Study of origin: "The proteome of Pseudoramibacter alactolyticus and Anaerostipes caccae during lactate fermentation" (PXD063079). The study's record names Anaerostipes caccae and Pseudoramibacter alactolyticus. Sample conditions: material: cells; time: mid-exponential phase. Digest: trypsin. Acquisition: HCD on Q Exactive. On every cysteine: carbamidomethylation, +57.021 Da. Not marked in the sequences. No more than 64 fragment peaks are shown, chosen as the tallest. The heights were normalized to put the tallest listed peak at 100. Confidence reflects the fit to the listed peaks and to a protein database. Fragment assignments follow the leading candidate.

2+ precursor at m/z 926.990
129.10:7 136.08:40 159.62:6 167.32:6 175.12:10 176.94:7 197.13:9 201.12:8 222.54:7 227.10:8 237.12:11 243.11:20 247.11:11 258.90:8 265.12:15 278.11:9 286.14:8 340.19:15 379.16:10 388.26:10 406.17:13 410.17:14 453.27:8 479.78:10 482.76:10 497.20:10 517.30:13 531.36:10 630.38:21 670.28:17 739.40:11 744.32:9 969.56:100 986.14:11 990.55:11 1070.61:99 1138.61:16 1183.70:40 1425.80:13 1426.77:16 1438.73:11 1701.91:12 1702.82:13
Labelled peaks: {"388.26": "y3 +QLK", "517.30": "y4 +E", "630.38": "y5 +I", "969.56": "y8 +PEI", "1070.61": "y9 +T", "1183.70": "y10 +I", "1425.80": "y12 +NQ", "265.12": "b2 +YT", "670.28": "b5 +YNQ", "129.10": "y1-H2O", "247.11": "b2-H2O", "410.17": "b3-H2O", "237.12": "a2", "227.10": "PE internal", "243.11": "NQ internal", "278.11": "YN internal", "340.19": "PEI internal", "379.16": "TYN internal", "406.17": "YNQ internal", "453.27": "PEII internal", "136.08": "Imm-Y"}
Top hit: YTYNQITPEIIEQLK (0.99)
Modifications: none; Theoretical neutral mass: 1851.9618 Da; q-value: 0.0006; From protein: Putative glycolate oxidase, subunit GlcD (HMP0721_1530, E6MHP5); Protein's organism: Pseudoramibacter alactolyticus; Order not fixed by the main ion series: Y1-T2, N4-Q5, P8-I10, Q13-K15